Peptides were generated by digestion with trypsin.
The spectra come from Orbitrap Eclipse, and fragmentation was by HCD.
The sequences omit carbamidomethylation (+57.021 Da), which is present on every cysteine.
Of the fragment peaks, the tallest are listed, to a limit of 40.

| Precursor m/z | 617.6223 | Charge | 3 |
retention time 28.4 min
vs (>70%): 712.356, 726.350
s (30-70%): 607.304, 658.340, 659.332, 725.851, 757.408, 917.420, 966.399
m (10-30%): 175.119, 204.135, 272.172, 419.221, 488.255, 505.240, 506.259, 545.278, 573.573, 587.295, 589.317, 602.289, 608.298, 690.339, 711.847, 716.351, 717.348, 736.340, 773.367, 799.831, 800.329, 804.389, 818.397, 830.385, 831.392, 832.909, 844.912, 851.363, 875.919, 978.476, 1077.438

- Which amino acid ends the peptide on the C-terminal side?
  It is lysine (K).

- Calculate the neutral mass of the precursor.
  First m/z − 1.00728, then × 3: 1849.845 Da.

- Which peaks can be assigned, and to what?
  204.14 y2 +GK, 419.22 y4 +SQ, 506.26 y5 +S, 607.30 y6 +T, 736.34 y7 +E, 851.36 y8 +D, 966.40 y9 +D, 587.30 b5, 658.34 b6 +A, 757.41 b7 +V, 488.26 y5-18, 1077.44 y10-17

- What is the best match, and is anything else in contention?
  KETVEAVQDDETSSQGK, very high, 99%

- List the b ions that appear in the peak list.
  b5, b6 and b7.